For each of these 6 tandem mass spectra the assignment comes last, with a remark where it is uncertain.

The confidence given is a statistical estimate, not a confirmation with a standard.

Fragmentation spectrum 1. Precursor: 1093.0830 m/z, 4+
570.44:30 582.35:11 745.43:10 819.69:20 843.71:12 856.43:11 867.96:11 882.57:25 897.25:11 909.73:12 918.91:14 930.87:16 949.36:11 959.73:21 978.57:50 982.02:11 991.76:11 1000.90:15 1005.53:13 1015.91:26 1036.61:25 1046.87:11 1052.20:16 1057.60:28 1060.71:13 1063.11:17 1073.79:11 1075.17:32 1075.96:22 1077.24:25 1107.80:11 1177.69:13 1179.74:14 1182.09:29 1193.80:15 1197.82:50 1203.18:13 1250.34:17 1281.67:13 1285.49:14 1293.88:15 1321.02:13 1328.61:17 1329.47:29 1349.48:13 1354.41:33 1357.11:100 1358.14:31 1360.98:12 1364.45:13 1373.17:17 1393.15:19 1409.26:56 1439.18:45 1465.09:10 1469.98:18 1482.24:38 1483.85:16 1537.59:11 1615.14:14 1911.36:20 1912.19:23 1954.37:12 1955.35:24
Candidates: unknown
Precursor neutral mass: 4368.303 Da

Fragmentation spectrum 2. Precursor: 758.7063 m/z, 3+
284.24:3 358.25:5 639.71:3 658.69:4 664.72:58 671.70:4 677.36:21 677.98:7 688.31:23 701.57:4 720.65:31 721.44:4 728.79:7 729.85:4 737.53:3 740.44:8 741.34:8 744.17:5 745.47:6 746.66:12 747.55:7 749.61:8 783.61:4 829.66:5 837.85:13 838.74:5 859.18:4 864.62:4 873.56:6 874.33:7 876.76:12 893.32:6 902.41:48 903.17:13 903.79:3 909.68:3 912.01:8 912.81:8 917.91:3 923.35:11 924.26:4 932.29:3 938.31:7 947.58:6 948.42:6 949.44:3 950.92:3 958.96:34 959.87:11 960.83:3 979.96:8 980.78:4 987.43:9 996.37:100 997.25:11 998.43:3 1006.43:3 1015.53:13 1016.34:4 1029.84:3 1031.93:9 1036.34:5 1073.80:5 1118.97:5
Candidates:
1. DELLEM[Oxidation]ANDLFHN[Deamidated]VEAGVLK: 45%
2. DELLEM[Oxidation]AN[Deamidated]DLFHNVEAGVLK: 25%
Precursor neutral mass: 2273.097 Da
Fragment assignments (best match):
  837.85 y15^2+
  902.41 y16^2+
  1015.53 y18^2+
  677.36 y18^3+
  720.65 y19^3+
  932.29 b8

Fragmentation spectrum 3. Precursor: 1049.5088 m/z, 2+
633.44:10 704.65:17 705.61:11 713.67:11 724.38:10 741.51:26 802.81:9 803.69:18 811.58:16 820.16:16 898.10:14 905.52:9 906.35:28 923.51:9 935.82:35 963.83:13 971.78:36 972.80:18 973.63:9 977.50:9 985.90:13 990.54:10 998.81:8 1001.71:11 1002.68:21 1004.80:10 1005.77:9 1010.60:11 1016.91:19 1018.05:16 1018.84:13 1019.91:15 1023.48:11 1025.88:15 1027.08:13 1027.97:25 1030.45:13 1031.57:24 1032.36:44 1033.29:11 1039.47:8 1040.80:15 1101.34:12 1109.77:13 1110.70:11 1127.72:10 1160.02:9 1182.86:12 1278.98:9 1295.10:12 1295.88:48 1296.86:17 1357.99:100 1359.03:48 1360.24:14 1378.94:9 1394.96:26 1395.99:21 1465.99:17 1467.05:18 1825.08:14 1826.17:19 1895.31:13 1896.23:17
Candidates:
1. TADGDEGGTHQLIVASINN[Deamidated]GK: 70%
2. TADGDEGGTHQLIVASIN[Deamidated]NGK: 10%
Precursor neutral mass: 2097.003 Da
Fragment assignments (best match):
  633.44 y6
  704.65 y7
  803.69 y8
  1295.10 y12
  1395.99 y13
  820.16 y16^2+
  906.35 y18^2+
  963.83 y19^2+
  1182.86 b12
  1295.88 b13
  1394.96 b14
  1465.99 b15
  1378.94 y13-NH3
  923.51 b10-H2O
  1040.80 prec-H2O^2+
  1296.86 b13 isotope
  1467.05 b15 isotope

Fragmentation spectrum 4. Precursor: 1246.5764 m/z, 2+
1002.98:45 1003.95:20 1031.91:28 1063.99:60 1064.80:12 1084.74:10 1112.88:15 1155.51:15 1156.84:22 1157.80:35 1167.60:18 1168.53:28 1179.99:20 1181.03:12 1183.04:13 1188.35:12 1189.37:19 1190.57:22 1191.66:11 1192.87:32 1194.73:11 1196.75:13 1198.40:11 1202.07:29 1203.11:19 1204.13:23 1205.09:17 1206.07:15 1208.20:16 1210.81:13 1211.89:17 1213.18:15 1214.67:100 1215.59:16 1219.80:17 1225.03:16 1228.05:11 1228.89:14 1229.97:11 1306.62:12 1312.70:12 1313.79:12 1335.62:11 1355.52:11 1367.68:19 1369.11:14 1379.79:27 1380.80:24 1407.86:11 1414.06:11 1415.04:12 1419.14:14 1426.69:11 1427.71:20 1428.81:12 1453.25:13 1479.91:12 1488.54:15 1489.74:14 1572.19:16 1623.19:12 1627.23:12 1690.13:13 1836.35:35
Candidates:
1. SYDPTTHFETTVQDVLAM[Oxidation]YTR selected as M+1: 45%
Precursor neutral mass: 2491.138 Da (M+1 peak)
Fragment assignments:
  1112.88 y9
  1211.89 y10
  1312.70 y11
  1414.06 y12
  1690.13 y14
  1063.99 y18^2+
  1379.79 b12
  1313.79 y11 isotope
  1380.80 b12 isotope
  1415.04 y12 isotope

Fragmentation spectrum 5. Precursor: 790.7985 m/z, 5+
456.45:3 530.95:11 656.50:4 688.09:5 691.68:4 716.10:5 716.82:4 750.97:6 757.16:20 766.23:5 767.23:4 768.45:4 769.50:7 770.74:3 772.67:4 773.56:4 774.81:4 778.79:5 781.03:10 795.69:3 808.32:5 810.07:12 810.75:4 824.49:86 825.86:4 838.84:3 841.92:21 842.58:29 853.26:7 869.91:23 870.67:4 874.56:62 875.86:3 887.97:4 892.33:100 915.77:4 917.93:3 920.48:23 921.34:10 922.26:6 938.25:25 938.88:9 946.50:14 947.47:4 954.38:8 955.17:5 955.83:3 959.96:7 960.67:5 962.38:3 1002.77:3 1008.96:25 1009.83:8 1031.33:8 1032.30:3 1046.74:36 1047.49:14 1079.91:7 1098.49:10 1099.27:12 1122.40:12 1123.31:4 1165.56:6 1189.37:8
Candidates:
1. LSALAEAGVIYVM[Oxidation]THDSIGLGEDGPTHQ[Deamidated]PIEHLASFR selected as M+1: 45%
2. LSALAEAGVIYVM[Oxidation]THDSIGLGEDGPTHQPIEHLASFR selected as M+2: 15%
Precursor neutral mass: 3948.956 Da (M+1 peak)
Fragment assignments (best match):
  946.50 y17^2+
  1189.37 y22^2+
  1008.96 y27^3+
  1046.74 y28^3+
  456.45 b5
  656.50 b7
  1031.33 y19^2+ or b30^3+

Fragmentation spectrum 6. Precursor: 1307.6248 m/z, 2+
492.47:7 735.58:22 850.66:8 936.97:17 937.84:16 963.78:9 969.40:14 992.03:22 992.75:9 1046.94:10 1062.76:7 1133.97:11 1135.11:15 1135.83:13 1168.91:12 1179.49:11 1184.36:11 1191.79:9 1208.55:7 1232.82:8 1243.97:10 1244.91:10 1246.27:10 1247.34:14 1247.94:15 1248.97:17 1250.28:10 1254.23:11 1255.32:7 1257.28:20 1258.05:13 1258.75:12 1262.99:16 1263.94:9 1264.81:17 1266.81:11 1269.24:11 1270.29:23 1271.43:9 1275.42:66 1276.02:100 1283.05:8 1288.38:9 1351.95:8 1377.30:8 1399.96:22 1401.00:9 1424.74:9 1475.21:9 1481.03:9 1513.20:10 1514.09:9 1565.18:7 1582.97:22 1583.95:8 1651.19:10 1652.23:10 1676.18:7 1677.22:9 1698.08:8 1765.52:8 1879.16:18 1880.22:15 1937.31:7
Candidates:
1. VFM[Oxidation]ETWQYLHEAVLDGGEPFTK selected as M+1: 98%
Precursor neutral mass: 2613.235 Da (M+1 peak)
Order not fixed by the main ion series: V1-F2, M3-Q7, Y8-L9, G16-E18, P19-K22
Fragment assignments:
  492.47 y4
  735.58 y7
  850.66 y8
  963.78 y9
  1062.76 y10
  1133.97 y11
  1262.99 y12
  1399.96 y13
  1676.18 y15
  1184.36 y20^2+
  1351.95 b10
  1481.03 b11
  1879.16 b15
  1248.97 y21-H2O^2+
  1263.94 y12 isotope
  1401.00 y13 isotope
  1677.22 y15 isotope
  1880.22 b15 isotope

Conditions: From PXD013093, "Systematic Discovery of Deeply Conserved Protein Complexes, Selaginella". The sample material stems from Selaginella moellendorffii. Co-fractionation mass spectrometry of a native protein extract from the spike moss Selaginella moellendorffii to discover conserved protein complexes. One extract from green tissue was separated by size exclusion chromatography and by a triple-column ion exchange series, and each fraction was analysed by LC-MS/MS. Digestion enzyme: trypsin. The experiment used Orbitrap Fusion Lumos as its mass spectrometer. The fragment scans are low resolution (about ±0.5 m/z).